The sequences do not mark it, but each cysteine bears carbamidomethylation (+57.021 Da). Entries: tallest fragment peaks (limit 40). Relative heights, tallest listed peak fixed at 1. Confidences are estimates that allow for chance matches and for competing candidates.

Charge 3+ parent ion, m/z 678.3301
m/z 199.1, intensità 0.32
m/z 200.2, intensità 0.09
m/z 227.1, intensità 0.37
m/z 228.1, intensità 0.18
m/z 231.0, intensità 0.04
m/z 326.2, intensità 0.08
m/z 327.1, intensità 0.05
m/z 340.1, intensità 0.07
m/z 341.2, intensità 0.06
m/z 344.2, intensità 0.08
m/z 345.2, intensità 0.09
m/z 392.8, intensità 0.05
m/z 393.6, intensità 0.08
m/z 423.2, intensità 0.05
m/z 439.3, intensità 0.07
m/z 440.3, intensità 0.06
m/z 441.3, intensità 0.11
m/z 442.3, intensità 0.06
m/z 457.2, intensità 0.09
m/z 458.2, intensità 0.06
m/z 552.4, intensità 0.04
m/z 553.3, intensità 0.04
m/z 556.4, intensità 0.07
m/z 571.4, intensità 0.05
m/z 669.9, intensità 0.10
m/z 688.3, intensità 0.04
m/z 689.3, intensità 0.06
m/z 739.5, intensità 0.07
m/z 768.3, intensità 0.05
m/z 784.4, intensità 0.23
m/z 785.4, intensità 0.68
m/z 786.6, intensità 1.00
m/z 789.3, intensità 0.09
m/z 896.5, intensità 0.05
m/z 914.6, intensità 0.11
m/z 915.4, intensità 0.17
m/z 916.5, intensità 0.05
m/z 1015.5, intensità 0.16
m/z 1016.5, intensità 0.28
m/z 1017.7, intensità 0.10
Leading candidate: unidentified
Neutral mass: 2031.968 Da

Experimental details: The sample under study is from Mus musculus. Sample details: material: oncogene-expressing (E1A, HRas G12V) mouse embryonic fibroblasts; genotype: control shRNA (Renilla); medium: DMEM with 10% FBS. The digesting enzyme was trypsin. Spectra from Orbitrap Eclipse, fragmentation method HCD. The fragment scans are low resolution (about ±0.5 m/z).